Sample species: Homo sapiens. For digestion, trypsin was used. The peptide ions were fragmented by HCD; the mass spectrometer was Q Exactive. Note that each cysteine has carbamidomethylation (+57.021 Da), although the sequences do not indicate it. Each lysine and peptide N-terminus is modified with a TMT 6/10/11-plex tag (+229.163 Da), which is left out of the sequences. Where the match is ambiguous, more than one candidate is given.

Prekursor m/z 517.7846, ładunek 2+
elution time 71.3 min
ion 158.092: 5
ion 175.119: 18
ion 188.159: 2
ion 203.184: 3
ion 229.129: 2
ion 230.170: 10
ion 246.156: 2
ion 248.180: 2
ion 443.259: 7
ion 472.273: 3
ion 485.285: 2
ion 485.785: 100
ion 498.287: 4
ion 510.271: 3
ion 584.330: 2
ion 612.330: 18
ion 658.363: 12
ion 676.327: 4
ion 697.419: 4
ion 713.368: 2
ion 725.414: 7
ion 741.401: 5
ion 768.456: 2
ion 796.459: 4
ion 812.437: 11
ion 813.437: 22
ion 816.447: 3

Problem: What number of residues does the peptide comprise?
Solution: Residues: 7.

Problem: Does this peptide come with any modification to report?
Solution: Yes, namely oxidation on M1.

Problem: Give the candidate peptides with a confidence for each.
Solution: M[+15.9949]GQNLAR (almost certain)

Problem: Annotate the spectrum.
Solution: 158.09: y1-NH3 | 175.12: y1 | 229.13: y2-NH3 | 230.17: tag ion | 246.16: y2 | 485.79: precursor-CH4SO 2+ | 498.29: b3-CH4SO | 612.33: b4-CH4SO | 658.36: y6 | 676.33: b4 | 725.41: b5-CH4SO

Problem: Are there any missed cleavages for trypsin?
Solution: No.